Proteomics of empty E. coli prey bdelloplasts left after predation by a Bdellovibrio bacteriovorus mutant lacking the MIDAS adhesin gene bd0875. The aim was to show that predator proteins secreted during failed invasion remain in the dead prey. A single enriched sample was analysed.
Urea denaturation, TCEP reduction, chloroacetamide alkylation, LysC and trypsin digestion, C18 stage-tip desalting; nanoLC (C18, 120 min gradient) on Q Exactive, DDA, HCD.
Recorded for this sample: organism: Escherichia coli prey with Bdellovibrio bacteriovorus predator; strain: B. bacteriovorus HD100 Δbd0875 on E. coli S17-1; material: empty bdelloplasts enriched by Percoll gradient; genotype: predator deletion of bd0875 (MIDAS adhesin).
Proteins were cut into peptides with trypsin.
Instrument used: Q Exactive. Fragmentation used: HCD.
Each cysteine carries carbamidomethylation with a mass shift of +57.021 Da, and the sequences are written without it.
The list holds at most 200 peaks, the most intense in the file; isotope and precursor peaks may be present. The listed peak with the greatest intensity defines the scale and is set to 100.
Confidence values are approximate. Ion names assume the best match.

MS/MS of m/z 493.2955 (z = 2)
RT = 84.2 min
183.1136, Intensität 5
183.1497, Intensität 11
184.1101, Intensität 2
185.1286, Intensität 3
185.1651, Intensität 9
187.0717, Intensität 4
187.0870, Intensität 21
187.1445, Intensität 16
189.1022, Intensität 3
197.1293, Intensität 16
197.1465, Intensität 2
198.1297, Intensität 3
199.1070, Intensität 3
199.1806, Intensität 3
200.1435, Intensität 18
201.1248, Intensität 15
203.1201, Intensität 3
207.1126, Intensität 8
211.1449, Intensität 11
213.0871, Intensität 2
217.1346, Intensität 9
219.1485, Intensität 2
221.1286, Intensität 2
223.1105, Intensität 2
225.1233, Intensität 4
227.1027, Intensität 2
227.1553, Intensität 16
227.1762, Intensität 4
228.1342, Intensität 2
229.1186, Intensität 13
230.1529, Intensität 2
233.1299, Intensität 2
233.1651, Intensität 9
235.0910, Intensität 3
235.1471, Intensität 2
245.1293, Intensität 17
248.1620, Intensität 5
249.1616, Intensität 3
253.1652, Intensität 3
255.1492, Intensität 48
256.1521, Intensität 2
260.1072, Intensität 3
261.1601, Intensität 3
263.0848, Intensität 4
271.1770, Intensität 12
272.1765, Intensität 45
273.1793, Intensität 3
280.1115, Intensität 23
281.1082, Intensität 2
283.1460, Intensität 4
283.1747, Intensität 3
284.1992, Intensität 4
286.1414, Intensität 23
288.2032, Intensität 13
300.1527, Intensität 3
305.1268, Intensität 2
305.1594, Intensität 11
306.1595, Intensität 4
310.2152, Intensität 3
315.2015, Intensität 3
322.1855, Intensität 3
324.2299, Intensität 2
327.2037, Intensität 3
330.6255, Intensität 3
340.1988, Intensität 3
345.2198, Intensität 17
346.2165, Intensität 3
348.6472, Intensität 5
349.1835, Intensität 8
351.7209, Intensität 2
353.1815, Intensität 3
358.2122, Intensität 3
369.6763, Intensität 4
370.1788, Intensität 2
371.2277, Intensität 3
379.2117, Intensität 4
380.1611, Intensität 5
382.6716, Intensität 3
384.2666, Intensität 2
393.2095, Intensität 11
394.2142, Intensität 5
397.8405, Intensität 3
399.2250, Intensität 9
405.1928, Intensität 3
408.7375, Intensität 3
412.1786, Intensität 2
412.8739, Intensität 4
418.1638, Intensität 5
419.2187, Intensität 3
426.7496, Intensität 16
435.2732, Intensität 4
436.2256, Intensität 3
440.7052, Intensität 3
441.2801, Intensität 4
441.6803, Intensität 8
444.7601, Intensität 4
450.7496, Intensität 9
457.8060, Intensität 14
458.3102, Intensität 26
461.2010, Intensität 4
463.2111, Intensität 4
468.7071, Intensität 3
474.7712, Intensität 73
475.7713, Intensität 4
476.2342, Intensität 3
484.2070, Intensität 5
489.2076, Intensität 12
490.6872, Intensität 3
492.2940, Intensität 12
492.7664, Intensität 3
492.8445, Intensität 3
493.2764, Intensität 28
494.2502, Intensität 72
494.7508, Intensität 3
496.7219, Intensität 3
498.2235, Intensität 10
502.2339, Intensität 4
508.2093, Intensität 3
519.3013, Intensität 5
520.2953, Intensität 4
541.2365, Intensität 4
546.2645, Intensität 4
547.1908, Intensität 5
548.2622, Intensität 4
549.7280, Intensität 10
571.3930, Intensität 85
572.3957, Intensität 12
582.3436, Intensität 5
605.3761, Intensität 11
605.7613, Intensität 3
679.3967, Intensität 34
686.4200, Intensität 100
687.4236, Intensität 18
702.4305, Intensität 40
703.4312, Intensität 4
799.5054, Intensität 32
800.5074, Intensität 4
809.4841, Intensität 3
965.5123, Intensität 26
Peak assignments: 271.1770 [y2-NH3]; 272.1765 [a2]; 273.1793 [a2+i]; 284.1992 [internal-LGL]; 286.1414 [internal-DLG]; 288.2032 [y2]; 399.2250 [internal-IDLG]; 441.2801 [y4-NH3]; 458.3102 [y4]; 571.3930 [y5]; 572.3957 [y5+i]; 686.4200 [y6]; 687.4236 [y6+i]; 799.5054 [y7]; 800.5074 [y7+i]
Call: WIDLGLLR
Estimated confidence: 99%
Runners-up: nothing close
PTMs: none
Intensity explained: 29%
Backbone bonds with an ion: 5 of 7
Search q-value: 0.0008
Precursor neutral mass: 984.576 Da
Order not fixed by the main ion series: G5-L6, L7-R8